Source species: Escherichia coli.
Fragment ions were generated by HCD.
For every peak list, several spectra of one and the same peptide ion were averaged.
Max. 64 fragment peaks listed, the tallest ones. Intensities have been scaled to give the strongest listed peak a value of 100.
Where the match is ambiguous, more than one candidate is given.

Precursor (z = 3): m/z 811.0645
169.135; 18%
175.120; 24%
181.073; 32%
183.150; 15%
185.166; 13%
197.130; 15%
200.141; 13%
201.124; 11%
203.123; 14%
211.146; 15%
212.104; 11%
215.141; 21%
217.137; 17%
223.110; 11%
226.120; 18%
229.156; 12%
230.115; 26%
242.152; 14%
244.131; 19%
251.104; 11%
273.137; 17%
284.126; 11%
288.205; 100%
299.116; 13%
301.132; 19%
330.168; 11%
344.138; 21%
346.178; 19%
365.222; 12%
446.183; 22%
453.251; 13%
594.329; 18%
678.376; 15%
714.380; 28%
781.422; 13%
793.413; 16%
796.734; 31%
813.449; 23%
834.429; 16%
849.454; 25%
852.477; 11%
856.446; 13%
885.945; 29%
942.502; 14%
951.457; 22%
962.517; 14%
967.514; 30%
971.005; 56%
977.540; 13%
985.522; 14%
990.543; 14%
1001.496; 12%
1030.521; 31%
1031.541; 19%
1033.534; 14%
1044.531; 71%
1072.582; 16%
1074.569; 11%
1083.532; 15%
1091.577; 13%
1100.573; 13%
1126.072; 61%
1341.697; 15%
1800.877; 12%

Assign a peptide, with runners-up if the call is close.
- [Carbamyl]-HYFGINWDRDVATPEIADIR, near certain

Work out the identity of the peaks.
  175.120 y1
  181.073 b1
  288.205 y2
  344.138 b2
  678.376 y12++
  813.449 y7
  885.945 y15++
  942.502 y16++
  967.514 y9-H2O
  971.005 y17++
  985.522 y9
  1044.531 y18++
  1126.072 y19++

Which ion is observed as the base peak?
The m/z 288.205 peak is y2, meaning the last 2 residues (IR), charge 1+.

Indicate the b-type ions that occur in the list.
b1 and b2.

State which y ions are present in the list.
y1, y2, y7, y9, y12, y15, y16, y17, y18 and y19.

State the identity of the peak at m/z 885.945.
The peak at m/z 885.945 is assigned to y15++, which represents the last 15 residues (NWDRDVATPEIADIR), charge 2+.